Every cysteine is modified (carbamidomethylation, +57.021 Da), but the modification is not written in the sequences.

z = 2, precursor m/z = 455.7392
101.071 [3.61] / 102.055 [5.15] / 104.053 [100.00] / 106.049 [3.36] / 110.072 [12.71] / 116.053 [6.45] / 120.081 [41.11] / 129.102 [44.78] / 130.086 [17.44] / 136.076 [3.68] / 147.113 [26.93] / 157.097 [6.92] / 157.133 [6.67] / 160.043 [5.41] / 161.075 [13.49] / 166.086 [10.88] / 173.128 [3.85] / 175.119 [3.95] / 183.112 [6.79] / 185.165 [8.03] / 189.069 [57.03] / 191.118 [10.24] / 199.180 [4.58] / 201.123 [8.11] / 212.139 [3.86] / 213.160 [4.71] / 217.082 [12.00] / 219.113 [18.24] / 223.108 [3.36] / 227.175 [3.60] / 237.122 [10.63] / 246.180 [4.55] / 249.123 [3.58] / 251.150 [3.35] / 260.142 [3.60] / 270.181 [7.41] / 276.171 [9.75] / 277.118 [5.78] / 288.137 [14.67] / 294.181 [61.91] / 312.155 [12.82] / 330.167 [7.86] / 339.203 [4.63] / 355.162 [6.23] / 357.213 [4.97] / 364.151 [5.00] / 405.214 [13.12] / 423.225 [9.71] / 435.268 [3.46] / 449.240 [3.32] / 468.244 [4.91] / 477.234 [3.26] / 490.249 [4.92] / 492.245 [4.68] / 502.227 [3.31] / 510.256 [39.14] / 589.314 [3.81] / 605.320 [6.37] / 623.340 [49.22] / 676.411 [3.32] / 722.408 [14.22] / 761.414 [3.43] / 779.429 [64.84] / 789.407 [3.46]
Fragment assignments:
147.113,y1
294.181,y2
423.225,y3
510.256,y4
623.340,y5
722.408,y6
779.429,y7
189.069,b2
288.137,b3
129.102,y1-H2O
130.086,y1-NH3
276.171,y2-H2O
405.214,y3-H2O
492.245,y4-H2O
761.414,y7-H2O
161.075,a2
260.142,a3
157.097,int GV
173.128,int IS-CO
183.112,int IS-H2O
185.165,int VI-CO
201.123,int IS
213.160,int VI
217.082,int SE
249.123,int EF-CO
270.181,int GVI
277.118,int EF
312.155,int ISE-H2O
330.167,int ISE
357.213,int GVIS
364.151,int SEF
477.234,int ISEF
102.055,E immonium
104.053,M immonium
120.081,F immonium
Rank 1: MGVISEFK (prob. 50%) / MGVLSEFK (prob. 50%)
The I/L forms fit the peaks equally well.
Precursor neutral mass: 909.464 Da

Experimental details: Digestion of the proteins employed trypsin. Instrument = Q Exactive.